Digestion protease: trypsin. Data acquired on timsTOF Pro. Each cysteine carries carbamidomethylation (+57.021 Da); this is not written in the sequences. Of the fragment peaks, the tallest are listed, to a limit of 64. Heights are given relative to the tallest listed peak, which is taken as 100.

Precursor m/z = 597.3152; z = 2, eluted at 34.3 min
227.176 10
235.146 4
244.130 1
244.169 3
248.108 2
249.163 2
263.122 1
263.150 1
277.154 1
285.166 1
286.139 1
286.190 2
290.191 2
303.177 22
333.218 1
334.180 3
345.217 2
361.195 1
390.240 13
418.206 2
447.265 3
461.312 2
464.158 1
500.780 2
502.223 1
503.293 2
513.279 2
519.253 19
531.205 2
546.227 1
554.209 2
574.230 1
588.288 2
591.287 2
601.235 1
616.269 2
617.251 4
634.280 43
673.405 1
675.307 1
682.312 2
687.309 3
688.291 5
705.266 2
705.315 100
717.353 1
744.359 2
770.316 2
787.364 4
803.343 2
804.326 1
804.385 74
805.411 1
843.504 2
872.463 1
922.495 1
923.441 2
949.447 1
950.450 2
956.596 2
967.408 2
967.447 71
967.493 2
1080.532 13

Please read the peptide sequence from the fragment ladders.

The precursor is at m/z 597.3152, its charge is 2+, and its neutral mass is 1192.616 Da.

y ladder, read from the C-terminal end, beginning with water plus a proton (19.018):
y2 303.177: +284.159 = tentatively Q + R, order unknown
y3 418.206: +115.029 = D
y4 519.253: +101.047 = T
y5 634.280: +115.027 = D
y6 705.315: +71.035 = A
y7 804.385: +99.070 = V
y8 967.447: +163.062 = Y
y9 1080.532: +113.085 = L/I
Intact peptide (MH+) less the final y ion: 113.09 = L/I

With a proton (1.007) as the starting point, the b ladder from the N-terminus reads:
b2 227.176: +226.169 = perhaps L/I + L/I
b3 390.240: +163.064 = Y

Combined: LLYVADTD<284.159>. These steps give only the mass of each gap. Read L as L or I.

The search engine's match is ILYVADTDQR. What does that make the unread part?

284.159 Da is QR, whose residues add up to 284.160.
Peptide mass: 1192.609 Da (calculated).

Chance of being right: 99%
Fragment ions: [(227.176, "b2"), (277.154, "LY internal"), (285.166, "y2-H2O"), (286.139, "VAD internal"), (303.177, "y2"), (390.240, "b3"), (418.206, "y3"), (502.223, "y4-NH3"), (519.253, "y4"), (616.269, "y5-H2O"), (617.251, "y5-NH3"), (634.280, "y5"), (687.309, "y6-H2O"), (688.291, "y6-NH3"), (705.315, "y6"), (787.364, "y7-NH3"), (804.385, "y7"), (949.447, "y8-H2O"), (967.447, "y8"), (1080.532, "y9")]